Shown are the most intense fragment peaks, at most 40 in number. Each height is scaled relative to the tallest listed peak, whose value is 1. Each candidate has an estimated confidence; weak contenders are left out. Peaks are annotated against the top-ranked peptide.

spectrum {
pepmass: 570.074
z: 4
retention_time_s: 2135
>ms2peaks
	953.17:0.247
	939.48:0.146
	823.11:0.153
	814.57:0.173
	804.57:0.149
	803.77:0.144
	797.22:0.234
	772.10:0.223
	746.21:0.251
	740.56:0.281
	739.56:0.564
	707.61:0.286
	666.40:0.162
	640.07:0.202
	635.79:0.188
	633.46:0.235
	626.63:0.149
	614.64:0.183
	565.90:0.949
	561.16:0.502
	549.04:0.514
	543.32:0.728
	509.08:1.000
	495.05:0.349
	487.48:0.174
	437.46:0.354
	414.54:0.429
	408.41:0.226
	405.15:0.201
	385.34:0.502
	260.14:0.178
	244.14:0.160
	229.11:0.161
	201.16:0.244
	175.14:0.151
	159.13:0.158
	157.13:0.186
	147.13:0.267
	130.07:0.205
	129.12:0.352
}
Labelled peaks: 147.13 (y1 +K), 260.14 (y2 +L), 633.46 (y5 +PYL), 509.08 (b9++), 385.34 (b10+++ +H), 414.54 (b11+++ +S), 823.11 (b15++), 549.04 (b15+++), 953.17 (b17++ +PY), 635.79 (b17+++), 129.12 (a1 or y1-H2O), 565.90 (precursor-H2O++++)
Peptide call: RPRPPVLSLHSSSETPYLLK
Confidence: very high
PTMs: none
Calculated mass: 2276.2641 Da
Cleavages seen: 7 of 19
Source protein: Zinc finger and BTB domain containing 21 (Zbtb21, E9Q444)
Position in protein: 302-321
Precursor neutral mass: 2276.267 Da

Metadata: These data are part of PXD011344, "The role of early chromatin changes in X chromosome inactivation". Material from Mus musculus was analysed. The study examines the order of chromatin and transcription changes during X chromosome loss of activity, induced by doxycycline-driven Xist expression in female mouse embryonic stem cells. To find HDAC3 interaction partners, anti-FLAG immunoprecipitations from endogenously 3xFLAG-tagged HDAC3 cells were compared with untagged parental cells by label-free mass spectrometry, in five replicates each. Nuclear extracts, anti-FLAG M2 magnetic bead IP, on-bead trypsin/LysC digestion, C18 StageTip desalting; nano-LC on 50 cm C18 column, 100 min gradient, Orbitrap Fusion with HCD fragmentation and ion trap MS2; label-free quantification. Recorded for this sample: strain: TX1072 female embryonic stem cell line or derived clone; material: embryonic stem cell nuclear extract; extract: anti-FLAG immunoprecipitation, on-bead digest. Peptides were produced with trypsin as the protease. Fragment spectra were generated by HCD and measured on Orbitrap Fusion. Fragment tolerance: 0.5 m/z.